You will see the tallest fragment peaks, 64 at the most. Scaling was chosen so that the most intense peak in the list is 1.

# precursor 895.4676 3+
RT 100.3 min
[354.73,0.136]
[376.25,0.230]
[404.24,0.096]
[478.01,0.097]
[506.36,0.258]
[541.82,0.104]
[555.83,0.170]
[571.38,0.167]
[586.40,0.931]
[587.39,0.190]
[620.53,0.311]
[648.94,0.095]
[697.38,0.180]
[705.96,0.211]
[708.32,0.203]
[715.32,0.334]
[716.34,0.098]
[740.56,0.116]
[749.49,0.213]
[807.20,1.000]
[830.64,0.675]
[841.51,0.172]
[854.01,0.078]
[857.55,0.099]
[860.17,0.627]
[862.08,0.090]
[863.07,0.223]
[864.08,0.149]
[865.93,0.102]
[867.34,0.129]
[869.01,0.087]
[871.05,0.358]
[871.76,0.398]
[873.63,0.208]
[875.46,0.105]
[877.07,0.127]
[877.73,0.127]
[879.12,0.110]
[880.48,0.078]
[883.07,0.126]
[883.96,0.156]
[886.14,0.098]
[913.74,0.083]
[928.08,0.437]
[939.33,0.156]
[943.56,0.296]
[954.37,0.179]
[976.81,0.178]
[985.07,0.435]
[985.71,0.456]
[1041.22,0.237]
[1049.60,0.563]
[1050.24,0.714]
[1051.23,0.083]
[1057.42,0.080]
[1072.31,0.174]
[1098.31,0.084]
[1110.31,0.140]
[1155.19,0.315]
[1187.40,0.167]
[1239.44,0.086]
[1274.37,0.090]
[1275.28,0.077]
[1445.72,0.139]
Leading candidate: [+229.1629]-QNVHVFGVEGNSDELDEPIK[+229.1629]
Conf.: confident
Calculated monoisotopic mass: 2683.3859 Da | Error: -1.8 ppm | Bond coverage: 16 of 19 | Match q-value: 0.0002 | Source protein: Threonine synthase-like 2 (THNSL2, Q86YJ6) | Residues whose order the peaks leave open: Q1-V3, P18-I19
Marked peaks: 354.73 -> b4^2, 376.25 -> y1, 404.24 -> b5^2, 478.01 -> b6^2, 506.36 -> b7^2, 555.83 -> b8^2, 571.38 -> b3, 586.40 -> y3, 587.39 -> y3 M+1, 620.53 -> b9^2, 648.94 -> b10^2, 705.96 -> b11^2, 708.32 -> b4, 715.32 -> y4, 716.34 -> y4 M+1, 740.56 -> b12-H2O^2, 749.49 -> b12^2, 807.20 -> b13^2, 830.64 -> y5, 865.93 -> y14^2, 871.76 -> b14^2, 928.08 -> b15^2, 939.33 -> y15^2, 943.56 -> y6, 954.37 -> b6, 985.71 -> b16^2, 1041.22 -> b17-H2O^2, 1050.24 -> b17^2, 1057.42 -> y17^2, 1155.19 -> b19^2, 1187.40 -> y8, 1445.72 -> y11

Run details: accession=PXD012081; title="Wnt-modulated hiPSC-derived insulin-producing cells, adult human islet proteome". Source species: Homo sapiens. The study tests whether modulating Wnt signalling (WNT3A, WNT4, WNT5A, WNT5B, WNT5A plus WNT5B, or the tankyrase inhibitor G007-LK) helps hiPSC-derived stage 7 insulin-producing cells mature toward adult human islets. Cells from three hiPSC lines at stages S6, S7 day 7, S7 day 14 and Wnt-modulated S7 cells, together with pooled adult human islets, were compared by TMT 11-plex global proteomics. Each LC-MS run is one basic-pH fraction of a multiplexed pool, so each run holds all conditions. Conditions of this sample: run type: fraction series; material: hiPSC-derived pancreatic endocrine cells and adult pancreatic islets (mixed in TMT pool); extract: basic pH reversed-phase peptide fraction. Proteolytic enzyme: trypsin. Instrument used: Orbitrap Fusion. Fragmentation used: CID. Fragment masses are of low resolution, good to about 0.5 m/z.